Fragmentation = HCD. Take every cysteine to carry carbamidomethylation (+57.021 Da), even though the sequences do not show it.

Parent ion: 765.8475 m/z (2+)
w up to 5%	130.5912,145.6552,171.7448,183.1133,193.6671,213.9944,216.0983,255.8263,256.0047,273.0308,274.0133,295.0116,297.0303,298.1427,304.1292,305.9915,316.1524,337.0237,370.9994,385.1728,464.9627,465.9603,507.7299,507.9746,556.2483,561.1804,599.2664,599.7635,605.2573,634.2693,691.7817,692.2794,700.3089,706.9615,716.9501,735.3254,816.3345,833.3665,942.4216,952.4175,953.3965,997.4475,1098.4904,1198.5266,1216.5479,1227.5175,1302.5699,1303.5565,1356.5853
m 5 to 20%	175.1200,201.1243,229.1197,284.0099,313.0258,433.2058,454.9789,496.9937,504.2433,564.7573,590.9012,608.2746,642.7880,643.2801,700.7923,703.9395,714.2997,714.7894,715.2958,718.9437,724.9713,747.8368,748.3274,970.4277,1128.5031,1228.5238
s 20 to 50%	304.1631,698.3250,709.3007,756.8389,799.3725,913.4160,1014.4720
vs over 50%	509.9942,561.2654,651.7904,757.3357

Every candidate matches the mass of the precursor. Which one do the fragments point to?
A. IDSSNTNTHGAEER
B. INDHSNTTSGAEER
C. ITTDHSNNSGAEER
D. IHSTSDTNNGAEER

A, peptide IDSSNTNTHGAEER.

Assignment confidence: 0.99
Explained peaks: {"651.7904": "y12^2", "757.3357": "parent-NH3^2", "561.2654": "y5", "698.3250": "y6", "304.1631": "y2", "756.8389": "parent-H2O^2", "913.4160": "y8", "799.3725": "y7", "1014.4720": "y9", "709.3007": "y13^2", "643.2801": "y12-NH3^2", "608.2746": "y11^2", "175.1200": "y1", "642.7880": "y12-H2O^2", "229.1197": "b2", "1128.5031": "y10", "433.2058": "y3", "700.7923": "y13-NH3^2", "564.7573": "y10^2", "504.2433": "y4", "201.1243": "a2", "715.2958": "b7-NH3", "970.4277": "b9", "1302.5699": "y12", "952.4175": "b9-H2O", "316.1524": "b3", "385.1728": "b4-H2O", "216.0983": "int NT", "599.7635": "y11-NH3^2", "599.2664": "y11-H2O^2", "1098.4904": "b11", "953.3965": "b9-NH3", "833.3665": "b8", "997.4475": "y9-NH3", "816.3345": "b8-NH3", "298.1427": "b3-H2O", "556.2483": "y10-NH3^2", "605.2573": "b12-H2O^2"}